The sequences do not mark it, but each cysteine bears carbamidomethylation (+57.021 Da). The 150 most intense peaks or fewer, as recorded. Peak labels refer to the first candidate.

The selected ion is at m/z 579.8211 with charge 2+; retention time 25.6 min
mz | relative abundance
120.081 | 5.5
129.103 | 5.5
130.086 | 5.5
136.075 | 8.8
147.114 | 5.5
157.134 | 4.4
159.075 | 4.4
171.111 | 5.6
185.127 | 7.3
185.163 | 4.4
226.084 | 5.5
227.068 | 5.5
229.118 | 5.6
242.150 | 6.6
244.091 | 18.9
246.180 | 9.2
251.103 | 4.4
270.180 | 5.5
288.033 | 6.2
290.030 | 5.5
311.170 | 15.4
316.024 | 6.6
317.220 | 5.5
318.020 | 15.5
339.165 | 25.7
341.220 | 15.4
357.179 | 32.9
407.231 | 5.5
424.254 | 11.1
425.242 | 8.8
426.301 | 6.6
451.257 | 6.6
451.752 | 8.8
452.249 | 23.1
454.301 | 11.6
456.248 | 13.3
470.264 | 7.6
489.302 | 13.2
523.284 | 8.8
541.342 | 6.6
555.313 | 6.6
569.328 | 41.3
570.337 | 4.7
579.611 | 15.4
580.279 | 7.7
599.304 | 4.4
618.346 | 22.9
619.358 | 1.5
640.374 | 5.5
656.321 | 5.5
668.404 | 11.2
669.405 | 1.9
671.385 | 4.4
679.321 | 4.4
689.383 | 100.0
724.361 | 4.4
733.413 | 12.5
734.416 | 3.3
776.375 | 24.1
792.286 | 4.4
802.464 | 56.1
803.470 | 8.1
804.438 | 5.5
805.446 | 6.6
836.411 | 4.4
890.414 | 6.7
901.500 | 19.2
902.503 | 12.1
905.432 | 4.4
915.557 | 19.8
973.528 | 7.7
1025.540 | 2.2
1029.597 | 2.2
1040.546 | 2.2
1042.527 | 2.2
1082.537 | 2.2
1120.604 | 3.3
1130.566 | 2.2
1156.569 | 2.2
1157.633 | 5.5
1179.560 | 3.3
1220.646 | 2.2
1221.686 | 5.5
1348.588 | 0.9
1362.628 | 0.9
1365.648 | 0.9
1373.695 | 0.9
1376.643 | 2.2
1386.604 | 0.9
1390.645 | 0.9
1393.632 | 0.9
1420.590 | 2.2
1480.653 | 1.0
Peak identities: [(147.114, "y1"), (317.220, "y3"), (489.302, "y5"), (618.346, "y6"), (689.383, "y7"), (802.464, "y8"), (915.557, "y9"), (1029.597, "y10"), (244.091, "b2"), (357.179, "b3"), (470.264, "b4"), (129.103, "y1-H2O"), (130.086, "y1-NH3"), (671.385, "y7-H2O"), (226.084, "b2-H2O"), (227.068, "b2-NH3"), (339.165, "b3-H2O"), (452.249, "b4-H2O"), (523.284, "b5-H2O"), (724.361, "b7-NH3"), (171.111, "GL internal"), (341.220, "NLL internal"), (803.470, "y8 isotope")]
Candidate: ENLLAEATGLK
Match confidence: near certain
PTMs: none
Chemical formula: C50H87N13O18
Calculated mass: 1157.6292 Da
Precursor error: -1.3 ppm
Explained intensity: 47%
Bonds covered: 8 of 10
Order not fixed by the main ion series: A7-T8, G9-L10

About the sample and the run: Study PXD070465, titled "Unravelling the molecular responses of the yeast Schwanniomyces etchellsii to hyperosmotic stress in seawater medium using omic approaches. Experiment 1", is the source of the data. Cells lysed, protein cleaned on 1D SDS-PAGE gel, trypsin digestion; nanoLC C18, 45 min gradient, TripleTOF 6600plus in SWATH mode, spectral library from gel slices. enzyme=trypsin. Spectra from TripleTOF 6600+.